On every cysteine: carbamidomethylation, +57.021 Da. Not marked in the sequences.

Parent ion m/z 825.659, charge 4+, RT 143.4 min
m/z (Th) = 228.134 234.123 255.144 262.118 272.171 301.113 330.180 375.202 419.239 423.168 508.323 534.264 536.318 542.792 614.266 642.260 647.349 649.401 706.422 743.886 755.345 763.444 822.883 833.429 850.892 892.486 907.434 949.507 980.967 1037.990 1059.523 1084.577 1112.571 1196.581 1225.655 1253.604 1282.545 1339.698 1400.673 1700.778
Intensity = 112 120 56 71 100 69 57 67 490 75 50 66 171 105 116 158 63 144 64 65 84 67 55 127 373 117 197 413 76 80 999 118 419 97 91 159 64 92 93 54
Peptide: LLTHALGGEGYLNFIGNEFGHPEWLDFPR
Confidence: almost certain
Next best: n/a
Mods: none | Chemical formula: C155H219N39O42 | Share of listed intensity explained: 88% | Bond coverage: 20 of 28 | Source protein: 1,4-alpha-glucan branching enzyme (gbe1b, A0A8C4IFP1) | Position in protein: 512-540 | Precursor neutral mass: 3298.607 Da | Order not fixed by the main ion series: L1-A5, G16-E18, P22-E23, P28-R29
Explained peaks:
int(LN)	228.134
int(NF-CO)	234.123
y2-NH3	255.144
int(NF)	262.118
y2	272.171
int(GNE)	301.113
int(LNF)	375.202
y3	419.239
a5	508.323
y4	534.264
b5	536.318
y5	647.349
b6	649.401
b7	706.422
b14++	743.886
b8	763.444
y6	833.429
y14++	850.892
b9	892.486
y15++	907.434
b10	949.507
y16++	980.967
y17++	1037.990
y8	1059.523
a11	1084.577
b11	1112.571
y9	1196.581
b12	1225.655
y10	1253.604
b13	1339.698
y11	1400.673
y14	1700.778

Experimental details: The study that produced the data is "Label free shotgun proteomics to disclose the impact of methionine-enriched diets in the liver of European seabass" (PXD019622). Organism: Dicentrarchus labrax. Sample conditions: material: liver; time: 85 days of feeding. Digestion enzyme: trypsin. Run on Q Exactive.